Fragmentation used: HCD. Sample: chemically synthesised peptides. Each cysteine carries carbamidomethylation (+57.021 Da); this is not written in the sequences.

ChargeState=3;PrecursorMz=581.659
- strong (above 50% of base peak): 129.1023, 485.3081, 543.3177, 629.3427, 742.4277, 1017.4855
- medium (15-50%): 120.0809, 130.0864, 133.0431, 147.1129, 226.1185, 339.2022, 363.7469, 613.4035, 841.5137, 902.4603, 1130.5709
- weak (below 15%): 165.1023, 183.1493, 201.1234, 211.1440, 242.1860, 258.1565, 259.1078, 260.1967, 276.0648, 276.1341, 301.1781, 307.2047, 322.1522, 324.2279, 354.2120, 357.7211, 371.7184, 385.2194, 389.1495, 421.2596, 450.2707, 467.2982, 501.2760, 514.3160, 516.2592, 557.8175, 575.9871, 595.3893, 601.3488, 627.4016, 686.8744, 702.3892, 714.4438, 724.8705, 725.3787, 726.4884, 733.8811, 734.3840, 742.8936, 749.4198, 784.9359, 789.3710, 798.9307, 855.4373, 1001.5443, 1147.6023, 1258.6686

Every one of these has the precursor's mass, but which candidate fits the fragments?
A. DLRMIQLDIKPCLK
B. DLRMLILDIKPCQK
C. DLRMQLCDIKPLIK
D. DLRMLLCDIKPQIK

Answer: D

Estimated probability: 99%
Marked peaks:
* 147.1129 = y1
* 260.1967 = y2
* 485.3081 = y4
* 613.4035 = y5
* 307.2047 = y5++
* 726.4884 = y6
* 363.7469 = y6++
* 841.5137 = y7
* 421.2596 = y7++
* 1001.5443 = y8
* 501.2760 = y8++
* 557.8175 = y9++
* 543.3177 = y13+++
* 385.2194 = b3
* 516.2592 = b4
* 629.3427 = b5
* 742.4277 = b6
* 371.7184 = b6++
* 902.4603 = b7
* 1017.4855 = b8
* 1130.5709 = b9
* 1258.6686 = b10
* 798.9307 = b13++
* 129.1023 = y1-H2O
* 130.0864 = y1-NH3
* 242.1860 = y2-H2O
* 467.2982 = y4-H2O
* 749.4198 = y12-NH3++
* 733.8811 = b12-NH3++
* 201.1234 = a2
* 601.3488 = a5
* 575.9871 = prec-NH3+++
* 226.1185 = internal-PQ
* 276.0648 = internal-CD
* 339.2022 = internal-PQI
* 354.2120 = internal-KPQ
* 389.1495 = internal-LCD
* 514.3160 = internal-LRML
* 133.0431 = immonium C(cam)